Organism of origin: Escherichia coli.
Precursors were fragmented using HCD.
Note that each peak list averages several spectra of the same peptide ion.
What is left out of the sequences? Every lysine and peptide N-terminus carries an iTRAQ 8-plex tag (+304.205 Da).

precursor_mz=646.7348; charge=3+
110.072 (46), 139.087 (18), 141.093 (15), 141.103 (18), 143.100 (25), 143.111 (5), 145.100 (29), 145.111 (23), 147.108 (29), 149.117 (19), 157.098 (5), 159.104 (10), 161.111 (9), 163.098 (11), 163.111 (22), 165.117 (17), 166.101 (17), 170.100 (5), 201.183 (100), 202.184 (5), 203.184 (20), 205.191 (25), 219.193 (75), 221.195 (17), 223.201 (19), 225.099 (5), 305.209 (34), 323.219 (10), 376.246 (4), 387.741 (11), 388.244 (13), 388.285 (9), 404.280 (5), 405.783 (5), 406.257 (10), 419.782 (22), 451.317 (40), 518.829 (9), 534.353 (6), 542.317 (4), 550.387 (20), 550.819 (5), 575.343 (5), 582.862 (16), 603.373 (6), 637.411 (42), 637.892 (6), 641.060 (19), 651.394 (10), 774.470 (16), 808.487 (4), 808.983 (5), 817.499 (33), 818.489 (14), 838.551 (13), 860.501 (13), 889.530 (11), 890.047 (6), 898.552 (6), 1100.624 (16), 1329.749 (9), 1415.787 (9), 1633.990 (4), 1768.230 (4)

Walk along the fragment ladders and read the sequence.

The precursor sits at m/z 646.7348 with charge 3+, so the neutral mass is 1937.183 Da.

The y ions, taken from the C-terminus, build up from water plus a proton (19.018):
y1 451.317: +432.299 = K(+304.21)
y2 550.387: +99.070 = V
y3 637.411: +87.024 = S
y4 774.470: +137.059 = H
y? 1100.624: +326.154 = a gap of unknown composition
Step from the last y ion to MH+: 837.57 = possibly K(+304.21) + T, after taking off the terminal +304.21 (order not shown)

From a start of one proton (1.007), the b ions read from the N-terminal end:
b1 406.257: +405.250 = T with the terminal +304.21
b2 838.551: +432.294 = K(+304.21)

From these steps alone: TK[gap 326.154]HSVK.

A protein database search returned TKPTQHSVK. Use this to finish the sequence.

PTQ weighs 326.159, for the gap of 326.154.
Total: 1937.183 Da calculated, 1937.183 Da from the precursor.

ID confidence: high
Fragment annotation: immonium H (110.072), whole tag (305.209), y4^2+ (387.741), b1 (406.257), b2^2+ (419.782), y1 (451.317), b4^2+ (518.829), y7-NH3^2+ (542.317), y2 (550.387), y7^2+ (550.819), b5^2+ (582.862), y3 (637.411), precursor-NH3^3+ (641.060), b6^2+ (651.394), y4 (774.470), b2 (838.551), y7 (1100.624)